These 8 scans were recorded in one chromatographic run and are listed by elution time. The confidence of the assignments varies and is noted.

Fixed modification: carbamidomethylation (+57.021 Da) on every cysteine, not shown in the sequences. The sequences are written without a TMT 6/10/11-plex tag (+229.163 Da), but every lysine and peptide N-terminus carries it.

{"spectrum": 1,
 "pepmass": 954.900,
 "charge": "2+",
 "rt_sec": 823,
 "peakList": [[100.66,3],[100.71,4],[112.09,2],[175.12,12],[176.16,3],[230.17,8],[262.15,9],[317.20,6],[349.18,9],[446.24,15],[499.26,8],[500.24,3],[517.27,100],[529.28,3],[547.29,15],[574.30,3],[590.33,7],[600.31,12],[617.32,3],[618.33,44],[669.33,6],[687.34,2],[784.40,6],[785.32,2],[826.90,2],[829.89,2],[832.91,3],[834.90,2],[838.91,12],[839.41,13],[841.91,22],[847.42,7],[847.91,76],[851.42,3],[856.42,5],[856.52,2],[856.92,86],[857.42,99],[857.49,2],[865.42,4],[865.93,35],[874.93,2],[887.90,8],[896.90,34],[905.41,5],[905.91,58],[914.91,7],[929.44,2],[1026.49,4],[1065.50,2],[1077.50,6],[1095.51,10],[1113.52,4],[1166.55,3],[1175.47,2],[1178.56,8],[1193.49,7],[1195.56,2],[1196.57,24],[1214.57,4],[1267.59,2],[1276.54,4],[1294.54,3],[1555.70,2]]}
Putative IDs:
#1 SETAPS[+79.9663]NQST[+79.9663]PASSR, confident, 99%
Monoisotopic mass: 1907.7866 Da; Source protein: Spectrin beta chain (sptbn1, A0AB13A3L2); Measured neutral mass: 1907.785 Da; Stretches of unproven order: P5-Q8, S9-T10, P11-A12
Fragment ions: y5 at 517.27 | parent-98^2+ at 905.91 | b4 at 618.33 | b3 at 547.29 | b2 at 446.24 | b4-18 at 600.31 | y1 at 175.12 | y3 at 349.18 | y2 at 262.15 | tag ion at 230.17 | y5-18 at 499.26 | b9-18 at 1193.49 | a4 at 590.33 | b1 at 317.20 | b6-98 at 784.40 | b9-98 at 1113.52 | b8-98 at 1026.49 | b10-98 at 1294.54 | y5-17 at 500.24 | b3-18 at 529.28 | y7 at 785.32 | immonium R-17 at 112.09 | y9-98 at 929.44 | y7-98 at 687.34

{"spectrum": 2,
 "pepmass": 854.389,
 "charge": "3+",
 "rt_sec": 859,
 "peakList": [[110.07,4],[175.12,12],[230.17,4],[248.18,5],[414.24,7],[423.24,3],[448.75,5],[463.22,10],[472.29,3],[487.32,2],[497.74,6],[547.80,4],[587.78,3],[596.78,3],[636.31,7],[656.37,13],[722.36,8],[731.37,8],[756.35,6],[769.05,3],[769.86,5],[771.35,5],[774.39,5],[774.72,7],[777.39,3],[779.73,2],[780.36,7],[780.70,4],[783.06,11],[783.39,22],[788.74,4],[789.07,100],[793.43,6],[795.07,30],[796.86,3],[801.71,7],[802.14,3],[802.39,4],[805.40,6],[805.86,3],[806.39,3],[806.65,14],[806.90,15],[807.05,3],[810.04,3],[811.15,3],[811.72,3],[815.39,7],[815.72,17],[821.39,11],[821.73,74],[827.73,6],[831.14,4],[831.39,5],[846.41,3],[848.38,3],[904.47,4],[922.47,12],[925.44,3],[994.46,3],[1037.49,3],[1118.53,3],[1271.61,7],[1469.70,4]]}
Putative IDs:
#1 TRS[+79.9663]RDS[+79.9663]PTPHDEHPSPLSR, probable, 90%
#2 T[+79.9663]RSRDS[+79.9663]PTPHDEHPSPLSR, unlikely, 5%
Monoisotopic mass: 2560.1424 Da; Source protein: Zinc finger, C3HC-type containing 1 (zc3hc1, Q08BA2); Measured neutral mass: 2560.145 Da; Stretches of unproven order: T1-R2, S3-D5, P7-T8, P14-S15, P16-S18
Fragment ions, assuming the first: parent-98^3+ at 821.73 | y6 at 656.37 | y8 at 922.47 | y1 at 175.12 | b5^2+ at 463.22 | y11^2+ at 636.31 | y11 at 1271.61 | b5-98^2+ at 414.24 | b6-98^2+ at 497.74 | y7 at 793.43 | b11-98^2+ at 771.35 | y14-98^2+ at 769.86 | immonium H at 110.07 | tag ion at 230.17 | y13 at 1469.70 | parent-18^3+ at 848.38 | y10^2+ at 587.78 | b8-98^2+ at 596.78 | y9 at 1037.49 | b6-98 at 994.46 | y4 at 472.29 | b5 at 925.44 | b2 at 487.32

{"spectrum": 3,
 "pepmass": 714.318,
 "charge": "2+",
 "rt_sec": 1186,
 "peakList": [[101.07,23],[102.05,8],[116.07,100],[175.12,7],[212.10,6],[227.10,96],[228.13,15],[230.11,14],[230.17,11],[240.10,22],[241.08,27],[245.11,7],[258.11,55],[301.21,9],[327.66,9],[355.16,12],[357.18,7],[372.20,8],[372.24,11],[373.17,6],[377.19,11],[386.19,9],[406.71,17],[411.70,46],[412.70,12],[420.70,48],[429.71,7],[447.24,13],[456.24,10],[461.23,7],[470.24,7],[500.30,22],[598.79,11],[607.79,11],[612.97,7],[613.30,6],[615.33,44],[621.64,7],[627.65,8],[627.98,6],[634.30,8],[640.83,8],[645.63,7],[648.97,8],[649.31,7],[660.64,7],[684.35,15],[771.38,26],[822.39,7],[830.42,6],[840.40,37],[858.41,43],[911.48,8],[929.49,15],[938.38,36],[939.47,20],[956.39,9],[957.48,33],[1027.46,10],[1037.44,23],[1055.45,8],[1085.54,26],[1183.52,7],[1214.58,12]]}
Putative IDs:
#1 AAQDS[+79.9663]SSVQEP, probable, 90%
#2 AAQDSS[+79.9663]SVQEP, unlikely, 5%
Monoisotopic mass: 1426.6180 Da; Source protein: Saxitoxin and tetrodotoxin-binding protein 2 (LOC795897, A0A8M1QLM0); Measured neutral mass: 1426.621 Da; Stretches of unproven order: S5-S7
Fragment ions, assuming the first: y1 at 116.07 | y2-18 at 227.10 | internal-QE at 258.11 | b4 at 615.33 | b7-98 at 858.41 | b7-18 at 938.38 | b8-98 at 957.48 | b9-98 at 1085.54 | b6-98 at 771.38 | immonium Q at 101.07 | b8-18 at 1037.44 | internal-QE-18 at 240.10 | b3 at 500.30 | b5-98 at 684.35 | internal-VQ at 228.13 | internal-QE-28 at 230.11 | y3-18 at 355.16 | b10-98 at 1214.58 | b2 at 372.24 | tag ion at 230.17 | a8 at 1027.46 | b1 at 301.21 | b7 at 956.39 | b8 at 1055.45 | immonium E at 102.05 | y2 at 245.11 | b9 at 1183.52 | internal-VQE at 357.18 | y3 at 373.17

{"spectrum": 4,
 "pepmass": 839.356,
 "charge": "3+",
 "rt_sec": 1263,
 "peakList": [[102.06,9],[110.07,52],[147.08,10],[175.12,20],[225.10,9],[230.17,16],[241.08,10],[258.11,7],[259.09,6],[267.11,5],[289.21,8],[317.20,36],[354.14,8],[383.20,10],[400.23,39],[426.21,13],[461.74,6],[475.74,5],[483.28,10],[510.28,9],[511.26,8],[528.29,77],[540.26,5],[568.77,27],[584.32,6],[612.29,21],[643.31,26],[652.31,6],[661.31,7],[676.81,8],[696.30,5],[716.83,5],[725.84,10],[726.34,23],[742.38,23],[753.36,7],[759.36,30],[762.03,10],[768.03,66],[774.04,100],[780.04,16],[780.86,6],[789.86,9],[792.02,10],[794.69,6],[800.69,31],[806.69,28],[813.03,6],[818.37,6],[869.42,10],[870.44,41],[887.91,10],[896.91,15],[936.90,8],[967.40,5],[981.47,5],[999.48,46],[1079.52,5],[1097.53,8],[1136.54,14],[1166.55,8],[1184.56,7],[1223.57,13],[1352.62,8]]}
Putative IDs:
#1 SPS[+79.9663]TTS[+79.9663]DVESHEQVDQPQR, possible, 60%
#2 SPSTT[+79.9663]S[+79.9663]DVESHEQVDQPQR, unlikely, 15%
#3 SPST[+79.9663]TS[+79.9663]DVESHEQVDQPQR, unlikely, 10%
#4 SPS[+79.9663]TT[+79.9663]SDVESHEQVDQPQR, unlikely, 5%
Source protein: Serine/threonine-protein kinase MRCK alpha isoform X1 (cdc42bpaa, A0AC58HQI4); Measured neutral mass: 2515.046 Da
Fragment ions, assuming the first: y4 at 528.29 | immonium H at 110.07 | y8 at 999.48 | y7 at 870.44 | y3 at 400.23 | b1 at 317.20 | parent-98^3+ at 806.69 | y9^2+ at 568.77 | y5 at 643.31 | y12^2+ at 726.34 | y6 at 742.38 | y10^2+ at 612.29 | y1 at 175.12 | tag ion at 230.17 | y9 at 1136.54 | y10 at 1223.57 | b3-98 at 483.28 | y3-17 at 383.20 | y4-18 at 510.28 | internal-SH at 225.10 | immonium E at 102.06 | y4-17 at 511.26 | y11^2+ at 676.81 | y11 at 1352.62 | a1 at 289.21 | internal-ESH at 354.14 | internal-EQ at 258.11 | b4-98 at 584.32 | y14-98^2+ at 818.37 | y8-18 at 981.47 | internal-HE at 267.11 | b7-98 at 967.40

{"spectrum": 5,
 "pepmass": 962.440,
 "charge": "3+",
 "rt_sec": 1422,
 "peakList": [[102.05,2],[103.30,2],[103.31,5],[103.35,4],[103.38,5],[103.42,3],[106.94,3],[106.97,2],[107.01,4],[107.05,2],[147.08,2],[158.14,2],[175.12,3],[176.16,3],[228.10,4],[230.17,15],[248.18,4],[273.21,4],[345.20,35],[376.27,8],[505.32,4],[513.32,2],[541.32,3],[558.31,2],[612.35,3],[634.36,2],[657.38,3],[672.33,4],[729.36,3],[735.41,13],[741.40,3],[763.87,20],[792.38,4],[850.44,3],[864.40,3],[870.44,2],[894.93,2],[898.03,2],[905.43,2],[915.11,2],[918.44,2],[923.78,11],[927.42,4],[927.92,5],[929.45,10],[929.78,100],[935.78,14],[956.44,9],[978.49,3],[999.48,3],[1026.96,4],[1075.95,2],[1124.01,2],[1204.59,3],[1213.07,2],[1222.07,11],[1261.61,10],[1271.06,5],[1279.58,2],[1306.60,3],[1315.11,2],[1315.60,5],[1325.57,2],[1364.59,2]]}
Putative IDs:
#1 DPVAEEETSRNS[+79.9663]GPEQDTEEK, probable, 95%
Monoisotopic mass: 2884.3017 Da; Source protein: Uncharacterized protein LOC777712 (si:ch211-271b14.1, A0A8M1NAN1); Measured neutral mass: 2884.298 Da; Stretches of unproven order: P2-V3, T8-R10, P14-E15
Fragment ions: parent-98^3+ at 929.78 | b1 at 345.20 | b12-98^2+ at 763.87 | tag ion at 230.17 | y4 at 735.41 | y20-98^2+ at 1222.07 | y9 at 1261.61 | parent-18^3+ at 956.44 | y1 at 376.27 | y20^2+ at 1271.06 | y2 at 505.32 | b10^2+ at 672.33 | b13-98^2+ at 792.38 | b17-98^2+ at 1026.96 | b5 at 741.40 | y5 at 850.44 | b3 at 541.32 | y8 at 1204.59 | b7 at 999.48 | y6 at 978.49 | b11^2+ at 729.36 | b4 at 612.35 | b6 at 870.44 | b17^2+ at 1075.95 | b15-98^2+ at 905.43 | y14-98^2+ at 894.93 | y18-98^2+ at 1124.01 | a3 at 513.32 | y3 at 634.36 | immonium E at 102.05

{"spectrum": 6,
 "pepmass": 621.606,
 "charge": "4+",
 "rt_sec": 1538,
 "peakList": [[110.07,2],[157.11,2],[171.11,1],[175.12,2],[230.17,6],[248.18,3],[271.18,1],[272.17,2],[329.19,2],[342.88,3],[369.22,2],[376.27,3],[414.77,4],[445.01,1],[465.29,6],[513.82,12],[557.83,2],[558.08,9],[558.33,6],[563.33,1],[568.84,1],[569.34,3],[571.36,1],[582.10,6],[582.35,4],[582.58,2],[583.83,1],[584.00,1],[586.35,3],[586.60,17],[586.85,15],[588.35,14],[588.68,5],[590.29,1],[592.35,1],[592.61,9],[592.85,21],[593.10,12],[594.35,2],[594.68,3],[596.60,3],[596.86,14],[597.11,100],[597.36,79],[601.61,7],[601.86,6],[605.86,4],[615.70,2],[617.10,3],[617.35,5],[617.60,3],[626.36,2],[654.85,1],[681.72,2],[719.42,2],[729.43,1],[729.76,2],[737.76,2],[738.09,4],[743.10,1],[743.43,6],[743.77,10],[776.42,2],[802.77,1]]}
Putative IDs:
#1 LSVSSKDS[+79.9663]KNELRPR, probable, 90%
Monoisotopic mass: 2482.3877 Da; Source protein: Na(+)/H(+) exchange regulatory cofactor NHE-RF (nherf1a, Q7ZVX1); Measured neutral mass: 2482.395 Da; Stretches of unproven order: L1-D7, K9-E11, L12-R13
Fragment ions: parent-98^4+ at 597.11 | parent-98^4+ isotope at 597.36 | b7^2+ at 588.35 | tag ion at 230.17 | parent-17^4+ at 617.35 | y8-98^2+ at 605.86 | parent-17^4+ isotope at 617.60 | parent-18^4+ at 617.10 | y1 at 175.12 | y2 at 272.17 | y1-18 at 157.11 | y8^2+ at 654.85 | y4^2+ at 271.18 | y7^2+ at 571.36

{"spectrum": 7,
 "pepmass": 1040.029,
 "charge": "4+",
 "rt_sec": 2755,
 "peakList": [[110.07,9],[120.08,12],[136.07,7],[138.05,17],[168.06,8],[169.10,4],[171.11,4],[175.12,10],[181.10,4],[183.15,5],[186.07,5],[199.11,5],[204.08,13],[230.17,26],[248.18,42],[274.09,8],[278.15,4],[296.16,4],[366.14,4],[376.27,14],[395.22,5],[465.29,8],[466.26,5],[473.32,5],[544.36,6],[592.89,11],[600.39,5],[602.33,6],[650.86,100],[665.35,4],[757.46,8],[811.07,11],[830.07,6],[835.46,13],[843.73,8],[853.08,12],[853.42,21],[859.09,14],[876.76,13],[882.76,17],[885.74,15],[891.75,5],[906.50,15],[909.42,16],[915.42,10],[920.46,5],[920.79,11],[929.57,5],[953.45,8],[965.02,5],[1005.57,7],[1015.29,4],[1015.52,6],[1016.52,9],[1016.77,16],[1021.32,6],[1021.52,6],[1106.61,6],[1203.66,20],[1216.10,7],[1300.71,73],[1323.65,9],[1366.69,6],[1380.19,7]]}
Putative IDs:
#1 AGVKDKTGS[+79.9663]GGEGDEEEDGSALPPTVAGLVEVYR, possible, 60%
#2 AGVKDKT[+79.9663]GSGGEGDEEEDGSALPPTVAGLVEVYR, unlikely, 30%
Source protein: Ras-interacting protein 1 isoform X1 (rasip1, A0AC58HF53); Measured neutral mass: 4156.087 Da
Fragment ions, assuming the first: y12^2+ at 650.86 | y12 at 1300.71 | tag ion at 230.17 | y11 at 1203.66 | y8 at 906.50 | y7 at 835.46 | y1 at 175.12 | b21^3+ at 915.42 | b21-98^2+ at 1323.65 | b5^2+ at 465.29 | b9-98^2+ at 757.46 | b18^3+ at 843.73 | b22-98^2+ at 1380.19 | immonium Y at 136.07 | y9 at 1005.57 | b18-98^2+ at 1216.10 | y10 at 1106.61 | y11^2+ at 602.33 | parent-98^4+ at 1015.52 | internal-PT at 199.11 | b20^3+ at 891.75 | b5 at 929.57 | internal-PPTV at 395.22 | b14-98^2+ at 965.02 | internal-PPTVA at 466.26 | internal-PPT at 296.16 | y5 at 665.35 | internal-PT-18 at 181.10 | internal-VA at 171.11 | internal-PPT-18 at 278.15

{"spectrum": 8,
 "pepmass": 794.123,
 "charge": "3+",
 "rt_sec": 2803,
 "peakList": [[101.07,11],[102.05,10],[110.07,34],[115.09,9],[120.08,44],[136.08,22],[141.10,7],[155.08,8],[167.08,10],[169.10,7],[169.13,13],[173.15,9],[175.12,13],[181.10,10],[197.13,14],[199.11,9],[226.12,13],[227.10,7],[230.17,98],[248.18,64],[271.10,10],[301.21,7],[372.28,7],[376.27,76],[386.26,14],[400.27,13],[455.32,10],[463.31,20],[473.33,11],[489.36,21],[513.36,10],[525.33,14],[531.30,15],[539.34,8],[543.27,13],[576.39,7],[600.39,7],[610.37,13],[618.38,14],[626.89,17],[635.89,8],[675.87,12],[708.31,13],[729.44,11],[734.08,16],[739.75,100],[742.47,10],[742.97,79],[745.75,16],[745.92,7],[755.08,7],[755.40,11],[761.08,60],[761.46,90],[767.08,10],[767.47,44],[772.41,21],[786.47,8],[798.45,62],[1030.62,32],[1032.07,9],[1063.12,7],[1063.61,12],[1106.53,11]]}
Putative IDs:
#1 GILSES[+79.9663]PKPMLAEIK, probable, 95%
Monoisotopic mass: 2379.3457 Da; Source protein: SH3 and multiple ankyrin repeat domains protein 3 isoform X1 (shank3a, A0AC58HWG2); Measured neutral mass: 2379.347 Da; Stretches of unproven order: G1-I2, P7-K8, P9-E13
Fragment ions: tag ion at 230.17 | parent-98^3+ at 761.46 | y9^2+ at 742.97 | y1 at 376.27 | b6-98 at 798.45 | y7 at 1030.62 | y2 at 489.36 | b8-98^2+ at 626.89 | b2 at 400.27 | b8^2+ at 675.87 | b5 at 729.44 | immonium E at 102.05 | b3 at 513.36 | b4 at 600.39 | a2 at 372.28

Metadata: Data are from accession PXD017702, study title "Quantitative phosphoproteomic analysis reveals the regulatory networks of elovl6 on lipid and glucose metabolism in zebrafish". Source organism: Danio rerio. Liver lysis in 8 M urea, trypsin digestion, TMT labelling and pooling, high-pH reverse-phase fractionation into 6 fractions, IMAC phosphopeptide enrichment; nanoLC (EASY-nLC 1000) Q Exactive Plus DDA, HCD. Sample details: material: liver; extract: IMAC phosphopeptide enrichment; tmt mix: wild type and elovl6 knockout livers. Digestion: trypsin. Acquisition details: instrument Q Exactive Plus, fragmentation HCD.